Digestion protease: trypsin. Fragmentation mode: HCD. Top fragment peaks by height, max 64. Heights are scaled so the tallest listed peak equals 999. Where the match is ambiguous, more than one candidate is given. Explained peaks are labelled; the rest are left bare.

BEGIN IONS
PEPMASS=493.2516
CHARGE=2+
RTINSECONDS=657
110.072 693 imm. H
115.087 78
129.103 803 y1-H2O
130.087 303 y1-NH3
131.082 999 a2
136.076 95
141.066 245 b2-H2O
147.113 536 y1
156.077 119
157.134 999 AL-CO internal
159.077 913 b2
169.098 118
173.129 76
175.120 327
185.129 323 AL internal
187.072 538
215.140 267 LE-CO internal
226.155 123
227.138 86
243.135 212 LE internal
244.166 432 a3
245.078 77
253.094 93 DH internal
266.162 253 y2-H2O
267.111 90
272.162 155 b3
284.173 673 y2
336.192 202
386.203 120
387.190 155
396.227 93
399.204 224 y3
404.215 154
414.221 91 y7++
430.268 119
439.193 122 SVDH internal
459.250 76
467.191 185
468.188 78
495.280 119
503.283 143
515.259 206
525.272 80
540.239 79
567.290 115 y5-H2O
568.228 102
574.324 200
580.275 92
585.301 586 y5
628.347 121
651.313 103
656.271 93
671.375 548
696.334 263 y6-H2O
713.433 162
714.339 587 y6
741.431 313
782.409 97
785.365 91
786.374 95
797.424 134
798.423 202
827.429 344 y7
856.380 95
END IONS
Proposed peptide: SALESVDHK [0.99]
Modified residues: none
Calculated mass: 984.4876 Da
Precursor error: +1.0 ppm
Explained intensity: 63%
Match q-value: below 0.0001
Measured neutral mass: 984.489 Da